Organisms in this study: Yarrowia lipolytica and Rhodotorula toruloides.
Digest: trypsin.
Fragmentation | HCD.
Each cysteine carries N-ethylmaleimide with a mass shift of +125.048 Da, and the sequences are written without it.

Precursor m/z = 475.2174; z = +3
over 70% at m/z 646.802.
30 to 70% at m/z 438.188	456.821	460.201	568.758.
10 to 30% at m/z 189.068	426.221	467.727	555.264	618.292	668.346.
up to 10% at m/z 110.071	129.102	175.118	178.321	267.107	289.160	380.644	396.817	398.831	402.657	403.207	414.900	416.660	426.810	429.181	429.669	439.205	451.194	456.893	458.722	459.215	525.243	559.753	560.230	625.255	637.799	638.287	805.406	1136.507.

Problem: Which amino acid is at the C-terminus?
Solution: Arginine, i.e. R.

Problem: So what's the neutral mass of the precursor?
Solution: Applying (m/z − 1.00728) × 3 yields 1422.630 Da.

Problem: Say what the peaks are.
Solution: imm H (110.071), y1 (175.118), b2 (189.068), EH internal (267.107), y2 (289.160), y6++ (403.207), y3 (426.221), y7-H2O++ (458.722), y7-NH3++ (459.215), y7++ (467.727), y8++ (525.243), y4 (555.264), y9-H2O++ (559.753), y9++ (568.758), y10++ (618.292), y11-H2O++ (637.799), y11-NH3++ (638.287), y11++ (646.802), y5 (668.346), y6 (805.406), y9 (1136.507)

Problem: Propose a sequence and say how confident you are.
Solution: MGVSDEHLEHNR, 99%

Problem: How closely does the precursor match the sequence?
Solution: theoretical_mz=475.2176; error=-0.4 ppm.

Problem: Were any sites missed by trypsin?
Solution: Count: 0.

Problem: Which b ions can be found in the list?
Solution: b2.